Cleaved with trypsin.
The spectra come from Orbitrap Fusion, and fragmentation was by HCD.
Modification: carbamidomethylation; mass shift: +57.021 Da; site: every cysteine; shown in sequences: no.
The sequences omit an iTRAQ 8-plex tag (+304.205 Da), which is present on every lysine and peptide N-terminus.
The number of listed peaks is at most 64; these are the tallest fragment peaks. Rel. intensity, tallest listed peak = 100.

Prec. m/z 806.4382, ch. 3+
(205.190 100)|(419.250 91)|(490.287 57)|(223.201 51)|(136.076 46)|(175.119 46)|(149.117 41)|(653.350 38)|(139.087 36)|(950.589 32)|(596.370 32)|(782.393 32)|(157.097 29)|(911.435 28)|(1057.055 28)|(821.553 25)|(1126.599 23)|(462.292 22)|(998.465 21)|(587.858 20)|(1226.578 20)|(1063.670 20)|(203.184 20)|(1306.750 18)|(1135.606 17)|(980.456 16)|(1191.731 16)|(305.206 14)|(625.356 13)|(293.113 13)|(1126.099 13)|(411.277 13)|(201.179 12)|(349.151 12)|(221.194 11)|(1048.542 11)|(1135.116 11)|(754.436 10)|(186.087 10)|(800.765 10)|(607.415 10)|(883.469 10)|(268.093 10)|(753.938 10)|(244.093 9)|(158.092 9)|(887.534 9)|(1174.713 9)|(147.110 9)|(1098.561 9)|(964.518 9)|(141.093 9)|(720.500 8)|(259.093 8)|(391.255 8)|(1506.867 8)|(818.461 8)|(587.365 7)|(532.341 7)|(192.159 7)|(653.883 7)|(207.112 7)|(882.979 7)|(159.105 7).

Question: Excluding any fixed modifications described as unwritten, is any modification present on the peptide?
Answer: No, none.

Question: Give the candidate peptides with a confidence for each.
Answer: NAYEESLDQLETLKR - very strong

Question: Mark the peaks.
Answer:
419.250 b1
490.287 b2
136.076 Y immonium
175.119 y1
653.350 b3
950.589 y5
596.370 y7++
782.393 b4
911.435 b5
821.553 y4
462.292 a2
998.465 b6
587.858 y7-NH3++
1226.578 b8
1063.670 y6
1306.750 y8
980.456 b6-H2O
1191.731 y7
625.356 a3
293.113 internal YE
411.277 y4++
754.436 y10++ iso1
800.765 prec-NH3+++
607.415 y2
753.938 y10++
244.093 internal DQ
158.092 y1-NH3
1174.713 y7-NH3
964.518 y13++
720.500 y3
259.093 internal EE
391.255 a1
1506.867 y10
818.461 y11++
587.365 y7-H2O++
532.341 y6++
653.883 y8++
882.979 y12++

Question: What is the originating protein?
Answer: Myosin-2 (MYH2, Q9TV63), residues 1490 to 1504; the same sequence is also encoded elsewhere (other genes: 12).